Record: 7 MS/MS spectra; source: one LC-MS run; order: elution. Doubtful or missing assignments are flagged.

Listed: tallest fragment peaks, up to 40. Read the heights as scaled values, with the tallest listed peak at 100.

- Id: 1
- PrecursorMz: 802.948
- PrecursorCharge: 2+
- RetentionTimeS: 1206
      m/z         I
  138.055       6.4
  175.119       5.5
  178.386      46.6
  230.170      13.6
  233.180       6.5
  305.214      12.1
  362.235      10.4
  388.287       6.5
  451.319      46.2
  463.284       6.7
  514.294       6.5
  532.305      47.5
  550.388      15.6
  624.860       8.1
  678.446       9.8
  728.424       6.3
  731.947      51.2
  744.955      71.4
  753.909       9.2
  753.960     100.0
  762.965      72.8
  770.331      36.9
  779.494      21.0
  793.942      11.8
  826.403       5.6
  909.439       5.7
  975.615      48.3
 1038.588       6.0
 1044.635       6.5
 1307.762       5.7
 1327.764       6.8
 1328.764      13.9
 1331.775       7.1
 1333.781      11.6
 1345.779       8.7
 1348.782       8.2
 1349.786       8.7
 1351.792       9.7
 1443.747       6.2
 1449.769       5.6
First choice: [TMTpro]-GTS[Phospho]PVTQVK[TMTpro] (99%)
Formula: C55[13C]14H120N13[15N]4O23P | Taxon: Mus musculus | Residues the ladder does not order: P4-V5
Assigned peaks: 451.32: y1 +K[TMTpro] | 550.39: y2 +V | 678.45: y3 +Q | 779.49: y4 +T | 975.62: y6 +PV | 362.24: b1 +[TMTpro]-G | 463.28: b2 +T | 826.40: b5 +S[Phospho]PV | 1044.64: y7-H3PO4 | 532.31: b3-H3PO4 | 728.42: b5-H3PO4 | 909.44: b6-H2O | 753.96: prec-H3PO4++ | 793.94: prec-H2O++ | 305.21: intact tag

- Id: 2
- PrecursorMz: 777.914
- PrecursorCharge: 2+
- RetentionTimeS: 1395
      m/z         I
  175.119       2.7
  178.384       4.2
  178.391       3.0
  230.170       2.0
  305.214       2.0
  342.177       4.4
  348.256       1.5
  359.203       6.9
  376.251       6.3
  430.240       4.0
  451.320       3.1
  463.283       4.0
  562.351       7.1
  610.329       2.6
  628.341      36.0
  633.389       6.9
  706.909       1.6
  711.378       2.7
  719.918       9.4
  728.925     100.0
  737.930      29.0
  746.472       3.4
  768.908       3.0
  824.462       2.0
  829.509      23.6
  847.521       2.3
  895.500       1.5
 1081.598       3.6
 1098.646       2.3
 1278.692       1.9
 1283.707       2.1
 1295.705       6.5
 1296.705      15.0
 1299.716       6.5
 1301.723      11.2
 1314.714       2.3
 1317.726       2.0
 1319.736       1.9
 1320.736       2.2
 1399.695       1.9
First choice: [TMTpro]-ASVALT[Phospho]PTAPSR (95%)
Formula: C58[13C]7H113N16[15N]2O23P | Taxon: Mus musculus | Residues the ladder does not order: P7-T8, P10-S11
Assigned peaks: 175.12: y1 +R | 359.20: y3 +PS | 430.24: y4 +A | 628.34: y6 +PT | 376.25: b1 +[TMTpro]-A | 463.28: b2 +S | 562.35: b3 +V | 633.39: b4 +A | 746.47: b5 +L | 342.18: y3-NH3 | 610.33: y6-H2O | 711.38: y7-H3PO4 | 824.46: y8-H3PO4 | 895.50: y9-H3PO4 | 1081.60: y11-H3PO4 | 829.51: b6-H3PO4 | 1098.65: b9-H3PO4 | 348.26: a1 | 728.93: prec-H3PO4++ | 768.91: prec-H2O++ | 305.21: intact tag

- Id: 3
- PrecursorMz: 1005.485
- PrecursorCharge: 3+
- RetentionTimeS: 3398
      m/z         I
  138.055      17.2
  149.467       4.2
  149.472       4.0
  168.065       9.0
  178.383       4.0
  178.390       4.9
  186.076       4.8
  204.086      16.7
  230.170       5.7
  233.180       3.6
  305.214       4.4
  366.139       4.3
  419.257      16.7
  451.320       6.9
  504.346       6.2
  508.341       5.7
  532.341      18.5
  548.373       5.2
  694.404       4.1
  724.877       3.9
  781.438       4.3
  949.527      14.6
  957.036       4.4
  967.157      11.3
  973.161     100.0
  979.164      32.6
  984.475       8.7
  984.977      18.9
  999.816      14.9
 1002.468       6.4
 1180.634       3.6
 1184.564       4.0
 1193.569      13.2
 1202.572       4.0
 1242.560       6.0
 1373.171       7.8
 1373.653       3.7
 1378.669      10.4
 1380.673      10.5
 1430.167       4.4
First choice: [TMTpro]-NLPSSMFVSSDDASRS[Phospho]PASGEGK[TMTpro] (70%); or [TMTpro]-NLPSSMFVSS[Phospho]DDASRSPASGEGK[TMTpro] (5%); or [TMTpro]-NLPSSMFVSSDDAS[Phospho]RSPASGEGK[TMTpro] (5%); or [TMTpro]-NLPSSMFVS[Phospho]SDDASRSPASGEGK[TMTpro] (5%); or something else (15%)
Too few site-determining ions to place the modification firmly.
Taxon: Mus musculus
Assigned peaks (first sequence): 451.32: y1 +K[TMTpro] | 508.34: y2 +G | 694.40: y4 +GE | 781.44: y5 +S | 949.53: y7 +PA | 419.26: b1 +[TMTpro]-N | 532.34: b2 +L | 1180.63: b8 | 984.48: b16-H3PO4++ | 504.35: a2 | 999.82: prec-NH3+++ | 305.21: intact tag | 984.98: b16-H3PO4++ isotope

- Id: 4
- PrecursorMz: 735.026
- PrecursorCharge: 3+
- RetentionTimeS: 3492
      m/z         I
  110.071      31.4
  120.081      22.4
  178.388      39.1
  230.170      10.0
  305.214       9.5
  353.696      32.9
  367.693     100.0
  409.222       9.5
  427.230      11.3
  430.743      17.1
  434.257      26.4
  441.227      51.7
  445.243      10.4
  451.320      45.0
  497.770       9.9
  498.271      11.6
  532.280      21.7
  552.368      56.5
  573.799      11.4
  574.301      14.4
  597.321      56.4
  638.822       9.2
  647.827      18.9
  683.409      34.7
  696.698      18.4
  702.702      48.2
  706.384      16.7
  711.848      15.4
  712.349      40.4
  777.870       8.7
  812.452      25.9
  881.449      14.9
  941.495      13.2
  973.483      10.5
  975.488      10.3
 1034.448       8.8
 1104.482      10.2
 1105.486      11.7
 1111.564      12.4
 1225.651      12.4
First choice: [TMTpro]-EYHFIS[Phospho]TEEMTK[TMTpro] (90%); or [TMTpro]-EYHFIST[Phospho]EEMTK[TMTpro] (5%)
Too few site-determining ions to place the modification firmly.
Formula: C83[13C]14H150N17[15N]4O32PS | Taxon: Mus musculus | Residues the ladder does not order: S6-T7
Assigned peaks (first sequence): 451.32: y1 +K[TMTpro] | 552.37: y2 +T | 683.41: y3 +M | 812.45: y4 +E | 941.50: y5 +E | 434.26: b1 +[TMTpro]-E | 597.32: b2 +Y | 367.69: b3++ +H | 881.45: b4 +F | 441.23: b4++ | 497.77: b5++ +I | 1111.56: y7-H3PO4 | 532.28: b6-H3PO4++ | 711.85: b9-H3PO4++ | 706.38: a3 | 110.07: H immonium | 120.08: F immonium | 305.21: intact tag | 498.27: b5++ isotope

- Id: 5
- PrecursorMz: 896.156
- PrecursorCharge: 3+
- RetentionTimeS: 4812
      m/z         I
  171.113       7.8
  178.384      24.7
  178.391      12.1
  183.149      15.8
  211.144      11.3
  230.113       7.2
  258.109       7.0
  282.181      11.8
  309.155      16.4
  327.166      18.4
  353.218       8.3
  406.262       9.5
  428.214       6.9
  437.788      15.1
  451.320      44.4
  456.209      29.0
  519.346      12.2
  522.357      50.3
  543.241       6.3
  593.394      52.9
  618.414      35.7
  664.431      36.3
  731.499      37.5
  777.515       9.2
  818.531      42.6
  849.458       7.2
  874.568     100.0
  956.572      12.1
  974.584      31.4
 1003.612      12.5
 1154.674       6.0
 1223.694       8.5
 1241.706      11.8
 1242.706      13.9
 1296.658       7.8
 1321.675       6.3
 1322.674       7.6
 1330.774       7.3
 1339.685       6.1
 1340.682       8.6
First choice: [TMTpro]-TLVLSSS[Phospho]PTSPTQEPLAAAK[TMTpro] (70%); or [TMTpro]-TLVLSS[Phospho]SPTSPTQEPLAAAK[TMTpro] (20%); or [TMTpro]-TLVLSSSPTS[Phospho]PTQEPLAAAK[TMTpro] (5%)
Too few site-determining ions to place the modification firmly.
Taxon: Mus musculus
Assigned peaks (first sequence): 451.32: y1 +K[TMTpro] | 522.36: y2 +A | 593.39: y3 +A | 664.43: y4 +A | 777.52: y5 +L | 874.57: y6 +P | 437.79: y6++ | 1003.61: y7 +E | 406.26: b1 +[TMTpro]-T | 519.35: b2 +L | 618.41: b3 +V | 731.50: b4 +L | 818.53: b5 +S | 974.58: b7-H3PO4 | 1339.69: b10-H2O | 183.15: int(PL-CO) | 211.14: int(PL) | 230.11: int(TQ) | 258.11: int(QE) | 282.18: int(PLA) | 309.16: int(PTQ-H2O) | 327.17: int(PTQ) | 353.22: int(PLAA) | 456.21: int(PTQE) | 1340.68: b10-H2O isotope

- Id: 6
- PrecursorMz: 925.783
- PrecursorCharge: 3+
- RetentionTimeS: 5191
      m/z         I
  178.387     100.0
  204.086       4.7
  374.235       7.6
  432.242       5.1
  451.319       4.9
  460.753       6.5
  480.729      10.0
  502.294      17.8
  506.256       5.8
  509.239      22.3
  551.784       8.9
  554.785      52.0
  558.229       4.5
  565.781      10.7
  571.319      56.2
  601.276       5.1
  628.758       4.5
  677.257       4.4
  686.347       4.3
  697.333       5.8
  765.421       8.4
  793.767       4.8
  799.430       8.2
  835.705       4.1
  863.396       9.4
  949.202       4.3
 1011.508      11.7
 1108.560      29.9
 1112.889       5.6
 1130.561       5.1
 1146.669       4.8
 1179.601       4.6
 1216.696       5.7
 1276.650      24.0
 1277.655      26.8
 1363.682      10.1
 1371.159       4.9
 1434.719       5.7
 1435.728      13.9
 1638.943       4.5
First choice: [TMTpro]-S[Phospho]QPPS[Phospho]PGLIASPAPPDLDPEAVR (99%)
Formula: C110[13C]7H190N28[15N]2O43P2 | Taxon: Mus musculus | Residues the ladder does not order: S1-I9, P15-D16, P19-R23
Assigned peaks: 571.32: y5 | 686.35: y6 +D | 799.43: y7 +L | 1011.51: y9 +PD | 506.26: y9++ | 1108.56: y10 +P | 554.79: y10++ | 1179.60: y11 +A | 1276.65: y12 +P | 1363.68: y13 +S | 1434.72: y14 +A | 502.29: b2-H3PO4 | 863.40: b5-H3PO4 | 1130.56: b8-H3PO4 | 1277.66: y12 isotope

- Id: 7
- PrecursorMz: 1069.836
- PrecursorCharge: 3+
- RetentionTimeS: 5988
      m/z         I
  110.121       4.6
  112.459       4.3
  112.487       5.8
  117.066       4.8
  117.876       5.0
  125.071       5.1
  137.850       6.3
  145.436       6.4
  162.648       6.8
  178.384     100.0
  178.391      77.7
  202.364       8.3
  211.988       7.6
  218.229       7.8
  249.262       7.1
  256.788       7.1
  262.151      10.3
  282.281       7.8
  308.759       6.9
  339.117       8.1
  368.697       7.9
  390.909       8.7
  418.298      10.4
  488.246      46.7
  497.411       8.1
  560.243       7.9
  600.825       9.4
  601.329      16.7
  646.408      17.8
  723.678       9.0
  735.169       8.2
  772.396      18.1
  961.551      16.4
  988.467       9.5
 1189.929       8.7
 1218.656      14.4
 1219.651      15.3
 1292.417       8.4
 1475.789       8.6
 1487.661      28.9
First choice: [TMTpro]-LLDLSDS[Phospho]TSVASFPSADETDGNLPESR (30%); or [TMTpro]-LLDLSDSTSVAS[Phospho]FPSADETDGNLPESR (25%); or [TMTpro]-LLDLSDSTS[Phospho]VASFPSADETDGNLPESR (20%); or [TMTpro]-LLDLSDST[Phospho]SVASFPSADETDGNLPESR (10%); or something else (15%)
Too few site-determining ions to place the modification firmly.
Taxon: Mus musculus
Assigned peaks (first sequence): 262.15: y2 +SR | 488.25: y4 +PE | 601.33: y5 +L | 772.40: y7 +GN | 988.47: y9 +TD | 1487.66: y14 | 418.30: b1 +[TMTpro]-L | 646.41: b3 +LD | 961.55: b6 +LSD | 1218.66: b9-H3PO4 | 1475.79: b12-H3PO4 | 1219.65: b9-H3PO4 isotope

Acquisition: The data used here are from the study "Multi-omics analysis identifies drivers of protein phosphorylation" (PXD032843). The specimen is from Mus musculus. Experimental condition: strain: Collaborative Cross strains (mixed in multiplex); material: kidney; treatment: fasted 6 hours; extract: Fe-NTA phosphopeptide enrichment; multiplexed samples: male and female mice of 58 Collaborative Cross strains plus pooled reference. The protease used was trypsin. Peptide fragmentation: HCD.